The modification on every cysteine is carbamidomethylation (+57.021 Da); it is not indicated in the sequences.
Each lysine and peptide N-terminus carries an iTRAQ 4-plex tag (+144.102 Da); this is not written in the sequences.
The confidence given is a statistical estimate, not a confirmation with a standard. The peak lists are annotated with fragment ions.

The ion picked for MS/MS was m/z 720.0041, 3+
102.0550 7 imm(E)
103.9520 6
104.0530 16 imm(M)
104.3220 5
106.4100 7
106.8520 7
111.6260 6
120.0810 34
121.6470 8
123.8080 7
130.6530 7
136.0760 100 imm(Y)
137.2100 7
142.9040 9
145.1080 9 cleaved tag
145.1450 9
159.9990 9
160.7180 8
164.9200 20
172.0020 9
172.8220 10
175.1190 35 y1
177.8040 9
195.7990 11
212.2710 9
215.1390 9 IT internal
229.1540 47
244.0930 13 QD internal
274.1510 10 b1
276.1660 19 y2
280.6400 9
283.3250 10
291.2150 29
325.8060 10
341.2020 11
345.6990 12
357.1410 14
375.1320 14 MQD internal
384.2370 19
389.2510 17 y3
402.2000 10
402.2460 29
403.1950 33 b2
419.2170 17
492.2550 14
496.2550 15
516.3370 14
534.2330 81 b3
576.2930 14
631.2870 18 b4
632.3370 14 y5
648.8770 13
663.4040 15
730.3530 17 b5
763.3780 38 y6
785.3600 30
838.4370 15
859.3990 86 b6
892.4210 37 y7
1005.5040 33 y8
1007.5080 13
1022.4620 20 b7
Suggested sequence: EEMPVEYMLEMQDITR
Conf.: almost certain
Mods: only the fixed ones
Molecular formula: C89[13C]3H148N21[15N]O31S3
Mass error: -0.4 ppm
Matched intensity: 53%
Backbone bonds with an ion: 14 of 15
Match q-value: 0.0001
Protein: Beta-hexosaminidase subunit alpha (Hexa, P29416)
Organism: Mus musculus
Measured neutral mass: 2156.990 Da
Order taken from the database: Q12-D13

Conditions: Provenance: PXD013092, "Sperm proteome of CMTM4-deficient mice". The sample under study is from Mus musculus. Sample conditions: material: sperm; itraq mix: Cmtm4 knockout and wild type. Enzymatic digestion was performed using trypsin. Instrument of acquisition: Q Exactive.